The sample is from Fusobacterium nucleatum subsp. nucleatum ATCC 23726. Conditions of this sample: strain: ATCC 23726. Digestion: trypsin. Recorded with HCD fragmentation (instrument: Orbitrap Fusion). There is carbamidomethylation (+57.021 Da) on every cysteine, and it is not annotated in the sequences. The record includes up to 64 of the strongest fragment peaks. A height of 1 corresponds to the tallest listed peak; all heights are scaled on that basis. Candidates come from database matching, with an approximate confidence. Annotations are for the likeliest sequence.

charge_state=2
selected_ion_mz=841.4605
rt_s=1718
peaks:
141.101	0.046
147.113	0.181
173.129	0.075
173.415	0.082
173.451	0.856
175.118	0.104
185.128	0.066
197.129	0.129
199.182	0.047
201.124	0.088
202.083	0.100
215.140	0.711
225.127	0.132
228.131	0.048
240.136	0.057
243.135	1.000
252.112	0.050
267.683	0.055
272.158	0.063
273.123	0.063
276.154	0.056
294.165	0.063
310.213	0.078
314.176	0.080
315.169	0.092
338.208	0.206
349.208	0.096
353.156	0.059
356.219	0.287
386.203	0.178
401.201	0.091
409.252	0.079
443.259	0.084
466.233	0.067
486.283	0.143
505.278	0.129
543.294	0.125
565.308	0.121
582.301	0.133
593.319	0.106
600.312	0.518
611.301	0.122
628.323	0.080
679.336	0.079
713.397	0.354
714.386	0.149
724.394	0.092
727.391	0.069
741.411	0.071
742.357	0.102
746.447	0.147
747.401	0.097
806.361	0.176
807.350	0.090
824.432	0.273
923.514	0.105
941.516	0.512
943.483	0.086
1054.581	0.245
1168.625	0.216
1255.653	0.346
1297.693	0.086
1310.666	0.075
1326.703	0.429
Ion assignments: 147.11 is y1 +K; 349.21 is y3 +TT; 543.29 is y5 +GH; 600.31 is y6 +G; 713.40 is y7 +I; 941.52 is y9 +VE; 1054.58 is y10 +L; 1168.63 is y11 +N; 1255.65 is y12 +S; 1326.70 is y13 +A; 243.14 is b2 +EL; 356.22 is b3 +I; 628.32 is b6 +ASN; 741.41 is b7 +L; 582.30 is y6-18; 824.43 is y8-18; 225.13 is b2-18; 338.21 is b3-18; 409.25 is b4-18; 611.30 is b6-17; 724.39 is b7-17; 215.14 is a2; 185.13 is int(IA); 202.08 is int(SN); 252.11 is int(GGH); 272.16 is int(IAS); 315.17 is int(SNL); 353.16 is int(GGHT); 386.20 is int(IASN)
Matches:
1) ELIASNLVEIGGHTTK [99%]
PTMs: none
Calculated mass: 1680.9046 Da
Mass error: +1.1 ppm
Matched intensity: 63%
Bonds covered: 11 of 15
Protein: Polysaccharide deacetylase (HMPREF0397_0556, D5RBH1)
Position in protein: 223-238
Measured neutral mass: 1680.906 Da
Order not fixed by the main ion series: E1-L2, V8-E9, G12-H13